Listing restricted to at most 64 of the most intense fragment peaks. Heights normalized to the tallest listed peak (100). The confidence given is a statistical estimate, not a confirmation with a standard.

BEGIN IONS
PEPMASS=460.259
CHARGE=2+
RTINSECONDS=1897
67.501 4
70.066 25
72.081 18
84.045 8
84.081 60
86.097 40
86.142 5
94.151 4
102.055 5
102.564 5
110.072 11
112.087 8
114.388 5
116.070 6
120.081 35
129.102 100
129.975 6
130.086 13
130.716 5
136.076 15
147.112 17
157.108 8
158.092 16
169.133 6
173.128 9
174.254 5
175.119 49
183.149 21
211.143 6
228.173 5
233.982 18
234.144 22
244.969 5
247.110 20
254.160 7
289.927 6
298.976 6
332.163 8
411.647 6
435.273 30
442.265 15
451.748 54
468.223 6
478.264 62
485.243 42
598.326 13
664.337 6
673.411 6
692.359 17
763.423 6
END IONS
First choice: RVNDLFR
Confidence: 0.95
Also possible: none
Modified residues: none | Molecular formula: C40H66N14O11 | Theoretical neutral mass: 918.5035 Da | Matched intensity: 38% | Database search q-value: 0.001 | Taxon: Mus musculus | Neutral mass: 918.503 Da | Order not fixed by the main ion series: N3-D4
Fragment assignments: 175.119: y1+; 435.273: y3+; 664.337: y5+; 763.423: y6+; 485.243: b4+; 598.326: b5+; 157.108: y1-H2O+; 158.092: y1-NH3+; 468.223: b4-NH3+; 451.748: p-NH3++; 72.081: imm V; 86.097: imm L/I; 112.087: imm R-NH3; 120.081: imm F

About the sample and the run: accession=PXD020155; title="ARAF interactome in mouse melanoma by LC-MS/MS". The biological source of the sample is Mus musculus. NP40 lysis; anti-ARAF immunoprecipitation with protein-A magnetic beads; on-bead trypsin/LysC digestion; C18 StageTip desalting; nanoLC on a 50 cm C18 column; Q Exactive HF-X, data-dependent top-20 HCD, label-free. The peptides come from proteins digested with trypsin. Fragmentation by HCD; spectra measured on Q Exactive HF-X.